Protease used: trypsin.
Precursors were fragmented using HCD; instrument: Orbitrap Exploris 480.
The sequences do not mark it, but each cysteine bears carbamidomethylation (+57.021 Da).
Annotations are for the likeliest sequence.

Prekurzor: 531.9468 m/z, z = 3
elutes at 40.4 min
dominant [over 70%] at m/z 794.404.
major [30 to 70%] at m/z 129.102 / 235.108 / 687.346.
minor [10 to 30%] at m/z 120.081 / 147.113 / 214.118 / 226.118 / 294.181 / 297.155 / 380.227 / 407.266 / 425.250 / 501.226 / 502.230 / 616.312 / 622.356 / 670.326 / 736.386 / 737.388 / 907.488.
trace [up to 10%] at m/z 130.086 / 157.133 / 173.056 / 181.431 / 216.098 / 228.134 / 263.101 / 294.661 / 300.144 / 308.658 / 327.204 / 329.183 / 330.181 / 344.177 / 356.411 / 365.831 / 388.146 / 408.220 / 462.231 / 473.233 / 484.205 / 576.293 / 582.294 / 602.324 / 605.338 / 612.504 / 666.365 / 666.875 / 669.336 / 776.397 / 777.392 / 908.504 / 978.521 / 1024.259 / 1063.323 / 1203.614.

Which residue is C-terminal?
Lysine [K].

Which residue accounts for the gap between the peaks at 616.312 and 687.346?
The peaks are 71.034 apart, matching alanine (A) with residue mass 71.037.

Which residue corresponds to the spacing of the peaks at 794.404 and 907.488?
That is a gap of 113.084, so it matches leucine or isoleucine (L/I) (residue mass 113.084).

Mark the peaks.
- 147.113: y1
- 294.181: y2
- 407.266: y3
- 622.356: y5
- 737.388: y6
- 794.404: y7
- 907.488: y8
- 978.521: y9
- 602.324: y11²⁺
- 666.365: y12²⁺
- 263.101: b2
- 616.312: b5
- 308.658: b5²⁺
- 687.346: b6
- 344.177: b6²⁺
- 129.102: y1-H2O
- 130.086: y1-NH3
- 776.397: y7-H2O
- 300.144: b5-NH3²⁺
- 669.336: b6-H2O
- 670.326: b6-NH3
- 235.108: a2
- 173.056: internal GD
- 216.098: internal TN
- 226.118: internal PQ
- 228.134: internal NL
- 297.155: internal PQA
- 329.183: internal TNL
- 388.146: internal GDTN
- 425.250: internal KPQA
- 120.081: immonium F

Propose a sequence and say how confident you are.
{"DFKPQALGDTNLFK": "99%"}

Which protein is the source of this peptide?
NADPH dehydrogenase 2 (OYE2, Q03558, Saccharomyces cerevisiae), residues 6 to 19.